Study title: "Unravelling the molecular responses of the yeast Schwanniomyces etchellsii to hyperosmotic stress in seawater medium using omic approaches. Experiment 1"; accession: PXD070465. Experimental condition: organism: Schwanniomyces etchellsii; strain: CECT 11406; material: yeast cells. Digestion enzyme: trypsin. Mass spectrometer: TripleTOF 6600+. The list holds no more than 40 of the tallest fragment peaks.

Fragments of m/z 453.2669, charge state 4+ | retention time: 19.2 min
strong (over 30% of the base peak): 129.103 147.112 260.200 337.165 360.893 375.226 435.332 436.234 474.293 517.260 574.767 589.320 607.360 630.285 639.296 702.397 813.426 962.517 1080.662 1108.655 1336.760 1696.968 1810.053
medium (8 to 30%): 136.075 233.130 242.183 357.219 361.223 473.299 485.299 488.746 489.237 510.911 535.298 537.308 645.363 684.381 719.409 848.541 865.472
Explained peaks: 129.103 y1-H2O, 136.075 imm(Y), 147.112 y1, 242.183 b2, 260.200 y2, 357.219 b3, 375.226 y3, 473.299 b8++, 474.293 y4, 485.299 b4, 489.237 internal PYLD, 589.320 y5, 684.381 y6-H2O, 702.397 y6, 848.541 b7, 865.472 y7, 962.517 y8, 1080.662 a9, 1108.655 b9, 1336.760 b11, 1696.968 y14, 1810.053 prec
Peptide: IKDKLIHPYLDVDLK
Match probability: 0.99
Mods: none
Precursor error: -0.8 ppm
Intensity explained: 61%
Bond coverage: 12 of 14
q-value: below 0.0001
Order not fixed by the main ion series: L5-H7
Looks chimeric with: AHQVVEDGYEFFSKR, charge 4, m/z 453.72; its peaks: 337.165 b3, 436.234 b4, 535.298 b5, 813.426 y6